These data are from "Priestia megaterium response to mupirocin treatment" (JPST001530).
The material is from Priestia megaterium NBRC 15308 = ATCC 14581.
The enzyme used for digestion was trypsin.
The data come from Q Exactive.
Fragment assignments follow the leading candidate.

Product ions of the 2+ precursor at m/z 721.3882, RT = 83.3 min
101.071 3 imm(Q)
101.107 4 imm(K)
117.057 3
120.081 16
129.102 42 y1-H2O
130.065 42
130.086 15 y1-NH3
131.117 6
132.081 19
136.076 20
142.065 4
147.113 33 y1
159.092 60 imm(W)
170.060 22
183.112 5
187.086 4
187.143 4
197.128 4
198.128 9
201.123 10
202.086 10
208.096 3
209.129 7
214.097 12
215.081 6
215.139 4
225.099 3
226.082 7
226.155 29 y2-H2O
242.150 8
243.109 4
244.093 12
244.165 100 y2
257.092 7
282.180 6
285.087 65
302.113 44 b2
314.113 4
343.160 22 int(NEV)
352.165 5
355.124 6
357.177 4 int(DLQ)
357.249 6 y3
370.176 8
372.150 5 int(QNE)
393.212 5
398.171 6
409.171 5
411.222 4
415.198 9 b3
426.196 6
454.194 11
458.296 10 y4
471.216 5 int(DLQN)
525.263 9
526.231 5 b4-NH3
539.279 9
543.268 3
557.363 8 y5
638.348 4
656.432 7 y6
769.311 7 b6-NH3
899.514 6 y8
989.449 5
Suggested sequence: WDLQNEVVTIPK
Certainty: confident, 99%
Modifications: none; Calculated mass: 1440.7613 Da; Precursor error: +0.4 ppm; Bonds covered: 9 of 11; From protein: Aldo/keto reductase family protein (BG04_3206, A0A0B6AHI9); Order not shown by the fragments: W1-D2, N5-E6